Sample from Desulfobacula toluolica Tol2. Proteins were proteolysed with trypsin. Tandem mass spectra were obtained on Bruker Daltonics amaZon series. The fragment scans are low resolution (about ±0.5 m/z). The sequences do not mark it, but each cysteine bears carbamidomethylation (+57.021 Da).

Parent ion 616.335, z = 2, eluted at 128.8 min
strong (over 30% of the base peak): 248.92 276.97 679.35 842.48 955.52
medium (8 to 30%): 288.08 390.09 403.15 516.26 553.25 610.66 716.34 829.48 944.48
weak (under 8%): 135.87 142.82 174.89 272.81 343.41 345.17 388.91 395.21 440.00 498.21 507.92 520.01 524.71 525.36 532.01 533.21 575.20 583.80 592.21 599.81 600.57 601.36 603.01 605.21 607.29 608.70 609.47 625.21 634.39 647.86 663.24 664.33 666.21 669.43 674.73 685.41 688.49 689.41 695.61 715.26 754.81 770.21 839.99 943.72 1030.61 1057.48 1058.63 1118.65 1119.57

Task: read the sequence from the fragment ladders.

Precursor at m/z 616.335 and 2+, hence neutral mass 1230.655 Da.

We read the y series from the C-terminus, starting from water plus a proton (19.018):
y2 288.08: +269.06 = perhaps L/I + R (order unknown)
y3 403.15: +115.07 = D
y4 516.26: +113.11 = L/I
y5 679.35: +163.09 = Y
y6 842.48: +163.13 = Y
y7 955.52: +113.04 = L/I
From the end of the y ladder to the whole peptide (MH+): 276.14 = perhaps E + F, or E + M(+15.99), or L/I + Y (order unknown)

b-ion ladder, read starting at the N-terminus, from a single proton (1.007):
b2 276.97: +275.96 = perhaps E + F, or E + M(+15.99), or L/I + Y (order unknown)
b3 390.09: +113.12 = L/I
b4 553.25: +163.16 = Y
b5 716.34: +163.09 = Y
b6 829.48: +113.14 = L/I
b7 944.48: +115.00 = D
b8 1057.48: +113.00 = L/I
Final b -> MH+ less water: 156.17 = R

What the steps support is [gap 275.96]LYYLDLR; they leave the rest open. Each L may be isoleucine.

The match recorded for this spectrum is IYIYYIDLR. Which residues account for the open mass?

Gap 275.96 -> IY (276.147)
Whole peptide: calculated 1230.665 Da, measured 1230.655.

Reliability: 0.99
Fragment matches:
mz,ion
248.92,a(2)
276.97,b(2)
288.08,y(2)
390.09,b(3)
403.15,y(3)
516.26,y(4)
525.36,a(4)
553.25,b(4)
607.29,prec-H2O++
679.35,y(5)
716.34,b(5)
829.48,b(6)
842.48,y(6)
944.48,b(7)
955.52,y(7)
1057.48,b(8)